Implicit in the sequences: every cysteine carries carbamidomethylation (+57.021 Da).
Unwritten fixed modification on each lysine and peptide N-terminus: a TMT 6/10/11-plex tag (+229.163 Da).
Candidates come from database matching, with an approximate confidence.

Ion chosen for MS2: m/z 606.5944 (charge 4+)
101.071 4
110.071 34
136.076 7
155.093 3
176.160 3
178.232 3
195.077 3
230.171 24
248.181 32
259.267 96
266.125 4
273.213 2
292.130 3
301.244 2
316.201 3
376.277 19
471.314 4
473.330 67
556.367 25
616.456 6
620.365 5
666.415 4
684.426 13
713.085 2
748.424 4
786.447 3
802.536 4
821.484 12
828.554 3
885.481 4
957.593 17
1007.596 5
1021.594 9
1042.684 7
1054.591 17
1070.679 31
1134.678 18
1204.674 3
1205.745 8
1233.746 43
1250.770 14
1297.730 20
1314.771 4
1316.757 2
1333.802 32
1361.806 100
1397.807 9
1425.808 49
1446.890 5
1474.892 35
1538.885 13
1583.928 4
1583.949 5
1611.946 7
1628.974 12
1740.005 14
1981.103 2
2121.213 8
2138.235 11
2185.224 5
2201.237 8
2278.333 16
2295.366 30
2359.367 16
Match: M[+15.9949]KWTIYQLHQM[+15.9949]PK, 99%
Modified residues: oxidation on M1 and oxidation on M11; Chemical formula: C103[13C]12H182N23[15N]3O26S2; Calculated mass: 2422.3474 Da; Explained intensity: 60%; Bonds covered: 9 of 12; Protein match: Uncharacterized protein YlbN (ylbN, O34445); Species: Bacillus subtilis; Observed mass: 2422.348 Da; Order taken from the database: M1-T4
Fragment matches:
  101.071 imm. Q
  110.071 imm. H
  136.076 imm. Y
  230.171 cleaved tag
  376.277 y1
  473.330 y2
  556.367 y3-64
  620.365 y3
  684.426 y4-64
  748.424 y4
  821.484 y5-64
  885.481 y5
  957.593 b4-64
  1021.594 b4
  1070.679 b5-64
  1134.678 b5
  1233.746 b6-64
  1297.730 b6
  1361.806 b7-64
  1397.807 a7
  1425.808 b7
  1474.892 b8-64
  1538.885 b8
  1611.946 b9-64
  1740.005 b10-64

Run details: Species of origin: Bacillus subtilis PY79. The protease here was trypsin. Recorded on Orbitrap Fusion.